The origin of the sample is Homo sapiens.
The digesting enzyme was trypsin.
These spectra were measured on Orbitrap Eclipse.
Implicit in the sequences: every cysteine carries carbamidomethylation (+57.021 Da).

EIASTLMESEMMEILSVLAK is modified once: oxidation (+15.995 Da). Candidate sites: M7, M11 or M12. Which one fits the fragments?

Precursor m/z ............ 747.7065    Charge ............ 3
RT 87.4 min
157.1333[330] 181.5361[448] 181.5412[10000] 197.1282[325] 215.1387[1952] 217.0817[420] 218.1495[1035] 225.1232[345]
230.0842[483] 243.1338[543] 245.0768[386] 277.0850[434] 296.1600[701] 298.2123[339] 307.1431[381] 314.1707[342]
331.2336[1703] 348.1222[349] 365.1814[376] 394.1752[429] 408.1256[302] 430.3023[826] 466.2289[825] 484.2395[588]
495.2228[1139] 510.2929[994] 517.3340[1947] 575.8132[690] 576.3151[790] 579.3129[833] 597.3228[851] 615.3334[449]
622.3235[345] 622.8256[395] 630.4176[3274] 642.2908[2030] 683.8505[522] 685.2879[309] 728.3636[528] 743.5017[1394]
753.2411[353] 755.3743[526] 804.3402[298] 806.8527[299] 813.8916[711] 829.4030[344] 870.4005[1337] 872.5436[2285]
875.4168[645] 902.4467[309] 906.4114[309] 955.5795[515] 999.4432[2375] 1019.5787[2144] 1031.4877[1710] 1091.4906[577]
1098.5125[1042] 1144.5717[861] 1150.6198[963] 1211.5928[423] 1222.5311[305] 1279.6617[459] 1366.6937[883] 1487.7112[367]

There is a fit between y9 2+ at 510.2929, y9 at 1019.5787 and b11 at 1222.5311 and M12, and none between y9 2+ at 510.2929, y9 at 1019.5787 and b11 at 1222.5311 and M11. Evidence: y9 2+ at 510.2929, y9 at 1019.5787 and y10 at 1150.6198. Fits M12. Does not fit M7. The site turns out to be M12: EIASTLMESEMM[Oxidation]EILSVLAK.

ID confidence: 0.99
Peak labels:
630.4176 → y6
872.5436 → y8
1019.5787 → y9
215.1387 → a2
517.3340 → y5
331.2336 → y3
743.5017 → y7
218.1495 → y2
510.2929 → y9 2+
1150.6198 → y10
1366.6937 → y12
597.3228 → b6-H2O
430.3023 → y4
576.3151 → y10 2+ 13C
813.8916 → y14 2+
296.1600 → b3-H2O
575.8132 → y10 2+
875.4168 → b8
484.2395 → b5-H2O
1091.4906 → b10
243.1338 → b2
728.3636 → b7-H2O
683.8505 → y12 2+
955.5795 → y9-CH4SO
1279.6617 → y11
615.3334 → b6
277.0850 → int M[Oxidation]E
217.0817 → int ES
348.1222 → int MES
225.1232 → b2-H2O
314.1707 → b3
1222.5311 → b11
408.1256 → int EMM[Oxidation]